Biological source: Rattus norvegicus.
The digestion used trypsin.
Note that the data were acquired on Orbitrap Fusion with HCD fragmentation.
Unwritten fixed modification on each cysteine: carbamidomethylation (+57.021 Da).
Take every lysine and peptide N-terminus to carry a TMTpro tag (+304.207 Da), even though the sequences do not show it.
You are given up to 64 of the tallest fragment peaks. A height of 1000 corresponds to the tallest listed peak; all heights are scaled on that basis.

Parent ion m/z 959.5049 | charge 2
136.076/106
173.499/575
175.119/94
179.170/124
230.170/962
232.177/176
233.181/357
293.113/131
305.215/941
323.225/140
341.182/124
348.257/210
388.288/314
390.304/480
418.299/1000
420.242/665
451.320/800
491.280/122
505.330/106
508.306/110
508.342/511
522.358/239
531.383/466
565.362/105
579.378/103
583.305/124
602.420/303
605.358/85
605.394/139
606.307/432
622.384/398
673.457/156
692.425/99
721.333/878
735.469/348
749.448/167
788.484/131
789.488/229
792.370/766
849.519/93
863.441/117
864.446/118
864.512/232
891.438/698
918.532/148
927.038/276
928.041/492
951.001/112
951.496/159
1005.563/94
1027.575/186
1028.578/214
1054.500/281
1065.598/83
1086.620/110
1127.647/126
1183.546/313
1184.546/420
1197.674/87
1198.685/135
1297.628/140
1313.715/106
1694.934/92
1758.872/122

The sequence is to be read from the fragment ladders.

The 2+ precursor at m/z 959.5049 corresponds to a neutral mass of 1916.995 Da.

y ladder (C-terminus first), start = water + proton (19.018):
y1 451.320: +432.302 = K(+304.21)
y2 508.342: +57.022 = G
y3 622.384: +114.042 = N
y4 735.469: +113.085 = L/I
y5 864.512: +129.043 = E
y6 1027.575: +163.063 = Y
y8 1197.674: +170.099 = perhaps A + V, or G + L/I (order unknown)
From the final y ion to the full peptide (MH+): 720.33 = a gap that this step does not resolve

b series read N-terminus first; origin at a proton (1.007):
b1 420.242: +419.235 = D with the terminal +304.21
b2 491.280: +71.038 = A
b3 606.307: +115.027 = D
b4 721.333: +115.026 = D
b5 792.370: +71.037 = A
b6 891.438: +99.068 = V
b7 1054.500: +163.062 = Y
b8 1183.546: +129.046 = E

Match = DADDAVYELNGK, mass (calc.) = 1916.998 Da. The ladders do not distinguish L from I.

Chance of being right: 99%
Fragment annotation: 136.076 (imm Y) | 305.215 (whole tag) | 420.242 (b1) | 451.320 (y1) | 491.280 (b2) | 508.342 (y2) | 605.358 (y3-NH3) | 606.307 (b3) | 622.384 (y3) | 721.333 (b4) | 735.469 (y4) | 792.370 (b5) | 863.441 (a6) | 864.446 (a6 isotope) | 864.512 (y5) | 891.438 (b6) | 951.001 (p-NH3++) | 951.496 (p-NH3++ isotope) | 1027.575 (y6) | 1028.578 (y6 isotope) | 1054.500 (b7) | 1183.546 (b8) | 1184.546 (b8 isotope) | 1197.674 (y8)